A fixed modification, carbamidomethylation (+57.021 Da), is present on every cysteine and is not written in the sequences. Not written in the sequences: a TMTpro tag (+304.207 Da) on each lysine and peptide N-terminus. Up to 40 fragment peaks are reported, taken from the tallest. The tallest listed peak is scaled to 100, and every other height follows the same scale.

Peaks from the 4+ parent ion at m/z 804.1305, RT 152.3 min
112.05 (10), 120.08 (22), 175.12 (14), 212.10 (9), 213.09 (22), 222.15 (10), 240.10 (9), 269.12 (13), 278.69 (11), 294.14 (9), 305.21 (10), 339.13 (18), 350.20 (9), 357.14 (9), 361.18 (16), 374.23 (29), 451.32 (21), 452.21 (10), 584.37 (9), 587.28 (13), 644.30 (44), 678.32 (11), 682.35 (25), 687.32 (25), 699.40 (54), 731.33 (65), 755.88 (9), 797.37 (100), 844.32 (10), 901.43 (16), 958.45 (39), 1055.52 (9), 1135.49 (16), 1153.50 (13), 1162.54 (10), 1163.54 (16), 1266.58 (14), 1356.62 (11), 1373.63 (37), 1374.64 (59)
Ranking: {"S[Phospho]PLDPDSGLLSCTLPNGFGGLSGPEGER": "highly likely, 90%"}
Modified residues: phosphorylation on S1
Elemental formula: C128[13C]7H215N34[15N]2O50PS
Theoretical neutral mass: 3212.5022 Da
Explained intensity: 81%
Bond coverage: 13 of 27
Measured neutral mass: 3212.493 Da
Residues the ladder does not order: S1-L3, P5-G8, L10-L14, P15-N16, G17-F18, G20-L21, P24-E25, G26-E27
Explained peaks: y1 = 175.12; y3 = 361.18; y5 = 587.28; y5++ = 294.14; y6 = 644.30; y7 = 731.33; y9 = 901.43; y10 = 958.45; y12 = 1162.54; y14 = 1373.63; y14++ = 687.32; b3 = 682.35; b4 = 797.37; b8 = 1153.50; b9 = 1266.58; y14-NH3 = 1356.62; y14-H2O++ = 678.32; b3-H3PO4 = 584.37; b4-H3PO4 = 699.40; b8-H3PO4 = 1055.52; b8-H2O = 1135.49; internal PN = 212.10; internal DP = 213.09; internal PNG = 269.12; internal PDSG = 357.14; immonium F = 120.08; whole tag = 305.21; y14 isotope = 1374.64

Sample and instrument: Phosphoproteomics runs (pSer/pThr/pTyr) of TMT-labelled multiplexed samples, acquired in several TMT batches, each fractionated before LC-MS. Recorded for this sample: fraction: 1. The enzyme used for digestion was trypsin. Fragmented by HCD.